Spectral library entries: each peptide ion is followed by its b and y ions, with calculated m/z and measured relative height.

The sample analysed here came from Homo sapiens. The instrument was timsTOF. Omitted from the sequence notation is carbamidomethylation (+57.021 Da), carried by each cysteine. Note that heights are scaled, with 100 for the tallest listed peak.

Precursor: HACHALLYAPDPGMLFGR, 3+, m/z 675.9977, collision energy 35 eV
289.119	67	b5++
345.661	54	b6++
379.209	92	y3
389.207	65	y7++
402.203	89	b7++
483.734	54	b8++
492.293	49	y4
495.247	41	y9++
506.193	64	b4
519.253	59	b9++
577.230	100	b5
623.333	38	y5
625.293	23	b11++
680.355	35	y6
690.314	53	b6
777.408	61	y7
803.398	38	b7
829.430	43	y15++
892.435	56	y8
926.437	42	b17++
966.461	26	b8
989.487	48	y9
1037.499	54	b9
1060.524	60	y10
1134.551	36	b10
1223.588	48	y11

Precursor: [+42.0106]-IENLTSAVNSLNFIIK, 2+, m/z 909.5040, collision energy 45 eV
260.197	48	y2
373.281	100	y3
512.271	29	b4
520.349	74	y4
613.319	18	b5
870.457	54	b8
984.500	20	b9
1445.727	55	b13
1558.811	30	b14

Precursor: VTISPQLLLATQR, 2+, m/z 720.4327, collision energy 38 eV
201.123	56	b2
303.178	56	y2
401.239	35	b4
404.225	24	y3
475.262	48	y4
588.346	100	y5
701.430	78	y6
739.435	46	b7
814.515	40	y7
852.519	38	b8
942.573	40	y8
1039.626	88	y9
1126.658	52	y10
1239.742	39	y11
1340.790	29	y12

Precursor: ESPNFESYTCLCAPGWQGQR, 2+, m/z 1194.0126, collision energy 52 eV
704.289	100	b6
828.411	53	y7
899.448	61	y8
1559.614	51	b13
1683.737	33	y14

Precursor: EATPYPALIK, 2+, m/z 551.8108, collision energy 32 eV
260.197	54	y2
302.135	42	b3
444.318	32	y4
541.371	82	y5
704.434	44	y6
730.341	40	b7
801.487	100	y7
843.425	88	b8
902.535	58	y8
956.509	50	b9

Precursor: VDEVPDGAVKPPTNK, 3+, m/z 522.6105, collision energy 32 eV
215.103	22	b2
344.145	27	b3
392.240	34	y7++
459.256	47	y4
513.783	51	y10++
556.309	75	y5
562.309	100	y11++
684.404	27	y6
783.352	17	b8
783.472	16	y7
854.509	19	y8
911.531	25	y9
1010.515	16	b10
1026.558	25	y10
1107.568	27	b11
1123.611	16	y11

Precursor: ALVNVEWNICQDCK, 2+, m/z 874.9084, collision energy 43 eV
422.170	21	y3
497.308	48	b5
710.260	100	y5
823.344	30	y6
926.473	56	b8
937.387	44	y7
1123.466	42	y8
1252.509	16	y9

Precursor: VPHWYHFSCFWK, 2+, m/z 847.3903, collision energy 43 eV
333.192	100	y2
334.187	82	b3
520.267	11	b4
683.330	11	b5
727.323	76	y5
967.457	100	b7
1011.451	56	y7
1054.489	98	b8
1174.514	69	y8
1360.593	68	y9
1497.652	60	y10